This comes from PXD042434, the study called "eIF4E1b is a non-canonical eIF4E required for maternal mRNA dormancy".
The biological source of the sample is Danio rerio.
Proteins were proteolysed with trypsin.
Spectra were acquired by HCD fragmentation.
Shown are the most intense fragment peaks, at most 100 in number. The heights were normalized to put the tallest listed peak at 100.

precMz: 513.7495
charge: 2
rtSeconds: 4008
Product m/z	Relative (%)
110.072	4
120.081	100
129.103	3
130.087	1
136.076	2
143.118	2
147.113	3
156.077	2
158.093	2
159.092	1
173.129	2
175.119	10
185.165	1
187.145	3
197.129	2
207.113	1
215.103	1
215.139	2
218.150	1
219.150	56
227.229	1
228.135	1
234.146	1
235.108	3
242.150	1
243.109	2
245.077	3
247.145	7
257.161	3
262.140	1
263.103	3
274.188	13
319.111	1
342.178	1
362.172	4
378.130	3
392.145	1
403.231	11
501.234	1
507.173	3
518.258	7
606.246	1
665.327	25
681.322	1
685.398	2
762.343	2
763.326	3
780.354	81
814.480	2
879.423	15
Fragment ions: [(175.119, "y1 +R"), (274.188, "y2 +V"), (403.231, "y3 +E"), (518.258, "y4 +D"), (665.327, "y5 +F"), (780.354, "y6 +D"), (879.423, "y7 +V"), (247.145, "b2 +FV"), (362.172, "b3 +D"), (158.093, "y1-17"), (257.161, "y2-17"), (501.234, "y4-17"), (762.343, "y6-18"), (763.326, "y6-17"), (219.150, "a2"), (215.103, "int VD"), (235.108, "int DF-28"), (245.077, "int DE"), (263.103, "int DF"), (378.130, "int DFD"), (392.145, "int FDE"), (507.173, "int DFDE"), (120.081, "imm(F)")]
Peptide matches:
1. FVDFDEVR (secure)
Modifications: none
Formula: C47H67N11O15
Calculated monoisotopic mass: 1025.4818 Da
Precursor mass error: +2.6 ppm
Matched intensity: 88%
Bond coverage: 7 of 7
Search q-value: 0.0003
Precursor neutral mass: 1025.484 Da
Order not shown by the fragments: none